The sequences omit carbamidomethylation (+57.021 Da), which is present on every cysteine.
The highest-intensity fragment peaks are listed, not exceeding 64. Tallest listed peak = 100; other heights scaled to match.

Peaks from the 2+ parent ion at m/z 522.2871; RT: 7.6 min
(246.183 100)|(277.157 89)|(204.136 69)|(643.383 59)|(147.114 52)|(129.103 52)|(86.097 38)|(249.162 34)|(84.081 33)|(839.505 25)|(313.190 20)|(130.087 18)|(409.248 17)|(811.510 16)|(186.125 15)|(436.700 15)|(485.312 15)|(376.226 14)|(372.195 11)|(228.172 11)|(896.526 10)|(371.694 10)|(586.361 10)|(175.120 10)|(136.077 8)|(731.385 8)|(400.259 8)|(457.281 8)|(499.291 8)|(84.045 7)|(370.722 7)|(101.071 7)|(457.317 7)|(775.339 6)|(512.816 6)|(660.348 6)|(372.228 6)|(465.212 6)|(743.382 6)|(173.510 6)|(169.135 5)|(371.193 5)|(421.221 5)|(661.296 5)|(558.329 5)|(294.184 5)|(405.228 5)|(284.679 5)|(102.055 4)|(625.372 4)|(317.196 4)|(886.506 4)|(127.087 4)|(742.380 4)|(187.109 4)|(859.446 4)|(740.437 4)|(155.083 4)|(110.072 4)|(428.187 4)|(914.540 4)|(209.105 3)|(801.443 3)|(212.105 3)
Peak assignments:
| m/z | ion |
|---|---|
| 175.120 | y1+ |
| 660.348 | y6+ |
| 731.385 | y7+ |
| 859.446 | y8+ |
| 313.190 | b3+ |
| 421.221 | y8-H2O++ |
| 84.045 | imm(Q-NH3) |
| 86.097 | imm(L/I) |
| 101.071 | imm(Q) |
Peptide call: IAQASNGNLR
Conf.: medium, 70%
Measured neutral mass: 1042.560 Da

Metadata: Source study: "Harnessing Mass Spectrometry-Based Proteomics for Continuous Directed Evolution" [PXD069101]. The sample was prepared from Saccharomyces cerevisiae. Sample conditions: method: nano C18 LC, Orbitrap Fusion DDA, label-free. Digestion of the proteins employed trypsin. Fragmentation | HCD.